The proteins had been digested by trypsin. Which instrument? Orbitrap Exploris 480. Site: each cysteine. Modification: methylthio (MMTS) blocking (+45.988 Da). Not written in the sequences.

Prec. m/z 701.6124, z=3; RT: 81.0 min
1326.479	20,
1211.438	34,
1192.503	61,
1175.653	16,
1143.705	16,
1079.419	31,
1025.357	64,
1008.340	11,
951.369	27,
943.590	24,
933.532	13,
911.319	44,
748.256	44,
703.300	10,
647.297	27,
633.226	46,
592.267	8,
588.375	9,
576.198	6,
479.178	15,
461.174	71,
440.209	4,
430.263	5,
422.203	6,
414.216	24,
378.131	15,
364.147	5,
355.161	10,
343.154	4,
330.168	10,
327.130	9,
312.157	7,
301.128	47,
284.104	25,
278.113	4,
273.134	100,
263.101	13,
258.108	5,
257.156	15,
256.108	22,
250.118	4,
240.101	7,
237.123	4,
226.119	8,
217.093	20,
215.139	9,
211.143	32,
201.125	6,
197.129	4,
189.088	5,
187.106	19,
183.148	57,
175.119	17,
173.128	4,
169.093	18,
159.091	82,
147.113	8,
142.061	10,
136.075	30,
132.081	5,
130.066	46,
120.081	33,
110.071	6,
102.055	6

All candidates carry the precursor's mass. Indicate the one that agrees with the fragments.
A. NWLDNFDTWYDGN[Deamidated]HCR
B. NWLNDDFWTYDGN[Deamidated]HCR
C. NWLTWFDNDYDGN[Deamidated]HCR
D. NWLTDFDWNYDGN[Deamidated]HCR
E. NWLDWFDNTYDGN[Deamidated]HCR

D. Number of matched b and y ions: 9 for A, 9 for B, 9 for C, 12 for D and 9 for E.

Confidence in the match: 99%
Matched peaks: 175.119 -> y1; 461.174 -> y3; 576.198 -> y4; 633.226 -> y5; 748.256 -> y6; 911.319 -> y7; 1025.357 -> y8; 1211.438 -> y9; 1326.479 -> y10; 301.128 -> b2; 414.216 -> b3; 1192.503 -> b9; 1008.340 -> y8-NH3; 284.104 -> b2-NH3; 273.134 -> a2; 197.129 -> int. LT-H2O; 215.139 -> int. LT; 250.118 -> int. NY-CO; 263.101 -> int. DF; 278.113 -> int. NY; 312.157 -> int. LTD-H2O; 330.168 -> int. LTD; 378.131 -> int. DFD; 479.178 -> int. TDFD; 110.071 -> immonium H; 120.081 -> immonium F; 136.075 -> immonium Y; 159.091 -> immonium W